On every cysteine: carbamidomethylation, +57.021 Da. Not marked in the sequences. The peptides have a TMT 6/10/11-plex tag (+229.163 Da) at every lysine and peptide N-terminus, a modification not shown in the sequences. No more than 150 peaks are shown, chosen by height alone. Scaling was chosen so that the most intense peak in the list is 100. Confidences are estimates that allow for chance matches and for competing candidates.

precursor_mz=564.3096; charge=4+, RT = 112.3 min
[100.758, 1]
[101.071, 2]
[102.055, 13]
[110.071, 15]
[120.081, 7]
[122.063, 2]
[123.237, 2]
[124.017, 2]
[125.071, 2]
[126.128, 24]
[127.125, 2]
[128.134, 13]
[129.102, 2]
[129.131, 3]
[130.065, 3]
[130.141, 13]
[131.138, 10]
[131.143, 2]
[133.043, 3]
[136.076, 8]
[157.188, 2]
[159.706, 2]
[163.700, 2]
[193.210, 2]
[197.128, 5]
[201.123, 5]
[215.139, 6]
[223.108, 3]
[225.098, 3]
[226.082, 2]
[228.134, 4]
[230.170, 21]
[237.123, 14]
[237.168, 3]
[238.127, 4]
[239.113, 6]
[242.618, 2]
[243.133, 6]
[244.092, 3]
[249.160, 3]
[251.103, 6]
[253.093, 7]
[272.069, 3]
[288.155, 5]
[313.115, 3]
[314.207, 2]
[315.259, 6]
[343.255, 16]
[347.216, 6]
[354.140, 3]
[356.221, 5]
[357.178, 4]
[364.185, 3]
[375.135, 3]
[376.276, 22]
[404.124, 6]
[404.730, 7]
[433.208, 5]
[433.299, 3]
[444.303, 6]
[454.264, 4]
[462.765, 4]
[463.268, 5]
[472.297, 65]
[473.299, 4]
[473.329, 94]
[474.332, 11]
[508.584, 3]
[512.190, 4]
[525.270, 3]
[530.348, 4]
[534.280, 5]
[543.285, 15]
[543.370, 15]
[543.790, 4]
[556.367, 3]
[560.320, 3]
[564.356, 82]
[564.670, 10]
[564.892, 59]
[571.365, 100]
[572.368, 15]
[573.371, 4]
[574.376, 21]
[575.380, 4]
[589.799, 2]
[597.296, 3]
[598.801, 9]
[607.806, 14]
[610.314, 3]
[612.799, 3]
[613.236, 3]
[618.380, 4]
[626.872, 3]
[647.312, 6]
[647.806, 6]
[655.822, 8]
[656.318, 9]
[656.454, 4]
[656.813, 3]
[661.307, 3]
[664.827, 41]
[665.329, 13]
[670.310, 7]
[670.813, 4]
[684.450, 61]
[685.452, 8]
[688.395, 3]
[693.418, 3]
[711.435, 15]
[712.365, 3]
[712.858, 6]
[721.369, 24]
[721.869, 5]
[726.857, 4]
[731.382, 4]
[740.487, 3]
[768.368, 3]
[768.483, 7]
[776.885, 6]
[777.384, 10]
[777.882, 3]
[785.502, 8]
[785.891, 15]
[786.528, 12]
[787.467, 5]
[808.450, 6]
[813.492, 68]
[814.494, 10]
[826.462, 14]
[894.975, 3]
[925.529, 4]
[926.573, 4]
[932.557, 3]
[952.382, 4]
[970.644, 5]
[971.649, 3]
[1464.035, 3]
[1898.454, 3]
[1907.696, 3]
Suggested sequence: LEVLELNECVDHTPK
Estimated confidence: firm
Elemental formula: C93[13C]8H166N22[15N]2O31S; Mass error: +0.5 ppm; Matched intensity: 72%; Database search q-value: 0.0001; Protein: Glutathione-dependent dehydroascorbate reductase (GSTO1, A0ABI7VZF3); Location: 292-306; Order taken from the database: none
Assignments: 571.365: b3, 473.329: y2, 813.492: b5, 472.297: b2, 684.450: b4, 664.827: y9++, 126.128: reporter ion, 721.369: y10++, 376.276: y1, 230.170: whole tag, 574.376: y3, 343.255: b1, 543.285: y7++, 785.891: y11++, 110.071: imm(H), 543.370: a3, 711.435: y4, 572.368: b3 isotope, 607.806: y8++, 826.462: y5, 130.141: reporter ion, 102.055: imm(E), 665.329: y9++ isotope, 128.134: reporter ion, 474.332: y2 isotope, 777.384: y11-NH3++, 131.138: reporter ion, 814.494: b5 isotope, 598.801: y8-H2O++, 656.318: y9-NH3++, 655.822: y9-H2O++, 685.452: b4 isotope, 785.502: a5, 404.730: y5-H2O++, 253.093: internal DH, 712.858: y10-NH3++, 347.216: y4-H2O++, 444.303: a2, 776.885: y11-H2O++, 404.124: internal NEC, 243.133: internal LE, 239.113: internal HT, 808.450: y5-H2O, 215.139: internal LE-CO, 315.259: a1, 721.869: y10++ isotope, 534.280: y7-H2O++, 463.268: y6++, 356.221: y4++, 228.134: internal LN, 926.573: b6, 925.529: y6, 575.380: y3 isotope, 473.299: b2 isotope, 656.454: a4, 454.264: y6-H2O++, 573.371: b3 2nd isotope, 512.190: internal CVDH, 543.790: y7++ isotope, 357.178: internal ELN, 556.367: y3-H2O, 712.365: y10-H2O++, 133.043: imm(C(cam)), 693.418: y4-H2O, 225.098: internal DH-CO, 237.168: y2++, 777.882: y11-NH3++ isotope, 129.131: reporter ion, 244.092: internal NE, 354.140: internal DHT, 375.135: internal CVD, 127.125: reporter ion, 226.082: internal NE-H2O, 131.143: reporter ion

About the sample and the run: Sample origin: Felis catus. Experimental condition: material: kidney medulla. The peptides result from digestion with trypsin. Data were collected on Orbitrap Fusion Lumos.